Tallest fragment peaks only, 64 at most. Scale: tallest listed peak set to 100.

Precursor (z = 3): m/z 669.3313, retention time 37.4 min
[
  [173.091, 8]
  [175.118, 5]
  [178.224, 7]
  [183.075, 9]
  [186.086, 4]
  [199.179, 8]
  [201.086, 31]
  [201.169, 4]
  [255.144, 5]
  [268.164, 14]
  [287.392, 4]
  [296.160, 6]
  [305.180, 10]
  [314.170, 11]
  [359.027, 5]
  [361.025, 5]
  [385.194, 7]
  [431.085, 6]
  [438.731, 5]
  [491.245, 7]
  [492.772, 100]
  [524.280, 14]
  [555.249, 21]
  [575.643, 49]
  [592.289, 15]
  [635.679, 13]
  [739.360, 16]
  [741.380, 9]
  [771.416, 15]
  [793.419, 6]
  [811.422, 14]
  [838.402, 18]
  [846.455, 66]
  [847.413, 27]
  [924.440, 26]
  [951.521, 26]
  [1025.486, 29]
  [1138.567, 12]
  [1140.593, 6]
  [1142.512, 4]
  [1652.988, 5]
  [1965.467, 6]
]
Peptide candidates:
- EAIPGGNTQITGQFTADSAK - 0.90
Modified residues: none
Error: -1.6 ppm
Bonds covered: 9 of 19
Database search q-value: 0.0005
Source protein: Protein translocase subunit SecD (secD, A0QWJ2)
Taxon: Mycolicibacterium smegmatis
Order not fixed by the main ion series: E1-A2, P4-Q9, G12-Q13, A16-D17, S18-K20
Peak assignments:
[
  [173.091, 8] a2
  [175.118, 5] unassigned
  [178.224, 7] unassigned
  [183.075, 9] b2-H2O
  [186.086, 4] unassigned
  [199.179, 8] unassigned
  [201.086, 31] b2
  [201.169, 4] unassigned
  [255.144, 5] unassigned
  [268.164, 14] internal IPG
  [287.392, 4] unassigned
  [296.160, 6] b3-H2O
  [305.180, 10] y3
  [314.170, 11] b3
  [359.027, 5] unassigned
  [361.025, 5] unassigned
  [385.194, 7] unassigned
  [431.085, 6] unassigned
  [438.731, 5] unassigned
  [491.245, 7] y5
  [492.772, 100] unassigned
  [524.280, 14] unassigned
  [555.249, 21] internal PGGNTQ
  [575.643, 49] unassigned
  [592.289, 15] y6
  [635.679, 13] unassigned
  [739.360, 16] y7
  [741.380, 9] unassigned
  [771.416, 15] unassigned
  [793.419, 6] unassigned
  [811.422, 14] unassigned
  [838.402, 18] y17-NH3++
  [846.455, 66] unassigned
  [847.413, 27] unassigned
  [924.440, 26] y9
  [951.521, 26] unassigned
  [1025.486, 29] y10
  [1138.567, 12] y11
  [1140.593, 6] unassigned
  [1142.512, 4] unassigned
  [1652.988, 5] unassigned
  [1965.467, 6] unassigned
]

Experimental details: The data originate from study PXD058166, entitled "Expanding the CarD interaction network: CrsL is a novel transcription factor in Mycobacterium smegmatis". Species of origin: Mycolicibacterium smegmatis. The protease used was trypsin. MS instrument: Orbitrap Fusion Lumos | fragmentation: HCD.